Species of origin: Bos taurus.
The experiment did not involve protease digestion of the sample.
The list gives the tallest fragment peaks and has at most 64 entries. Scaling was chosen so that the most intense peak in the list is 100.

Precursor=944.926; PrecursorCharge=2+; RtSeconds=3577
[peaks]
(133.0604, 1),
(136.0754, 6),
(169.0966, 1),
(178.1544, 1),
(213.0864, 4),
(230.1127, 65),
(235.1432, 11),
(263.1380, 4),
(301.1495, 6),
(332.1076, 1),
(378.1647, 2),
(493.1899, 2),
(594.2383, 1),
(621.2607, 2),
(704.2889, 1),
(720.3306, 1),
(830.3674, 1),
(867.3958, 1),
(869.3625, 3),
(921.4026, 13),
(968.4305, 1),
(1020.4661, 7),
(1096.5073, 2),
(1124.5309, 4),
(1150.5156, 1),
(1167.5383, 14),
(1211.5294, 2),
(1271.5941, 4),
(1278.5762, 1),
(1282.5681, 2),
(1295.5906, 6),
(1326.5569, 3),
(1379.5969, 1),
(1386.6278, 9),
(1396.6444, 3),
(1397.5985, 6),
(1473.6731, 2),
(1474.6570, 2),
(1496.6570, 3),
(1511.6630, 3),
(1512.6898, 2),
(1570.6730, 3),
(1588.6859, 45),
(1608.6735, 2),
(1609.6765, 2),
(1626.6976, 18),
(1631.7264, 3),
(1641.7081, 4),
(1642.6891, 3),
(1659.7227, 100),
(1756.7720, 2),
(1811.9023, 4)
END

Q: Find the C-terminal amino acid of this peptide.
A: It is asparagine (N).

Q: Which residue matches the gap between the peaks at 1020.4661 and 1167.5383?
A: Between the peaks lies a gap of 147.0722, matching phenylalanine (F), for which the residue mass is 147.0684.

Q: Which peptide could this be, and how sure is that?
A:
1) YVDDTQFVRFDSDAPN (prob. 99%)

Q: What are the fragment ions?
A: 133.0604 (y1) | 136.0754 (immonium Y) | 169.0966 (int. AP) | 213.0864 (y2-NH3) | 230.1127 (y2) | 235.1432 (a2) | 263.1380 (b2) | 301.1495 (y3) | 332.1076 (int. DDT) | 378.1647 (b3) | 493.1899 (b4) | 594.2383 (b5) | 704.2889 (b6-H2O) | 830.3674 (b14(2+)) | 869.3625 (b7) | 921.4026 (y8) | 968.4305 (b8) | 1020.4661 (y9) | 1124.5309 (b9) | 1150.5156 (y10-NH3) | 1167.5383 (y10) | 1271.5941 (b10) | 1278.5762 (y11-NH3) | 1295.5906 (y11) | 1386.6278 (b11) | 1396.6444 (y12) | 1511.6630 (y13) | 1570.6730 (b13-H2O) | 1588.6859 (b13) | 1608.6735 (y14-H2O) | 1609.6765 (y14-NH3) | 1626.6976 (y14) | 1631.7264 (a14) | 1641.7081 (b14-H2O) | 1642.6891 (b14-NH3) | 1659.7227 (b14) | 1756.7720 (b15)

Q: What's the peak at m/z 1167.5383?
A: The peak at m/z 1167.5383 comes from y10, that is, the last 10 residues (FVRFDSDAPN), charge 1+.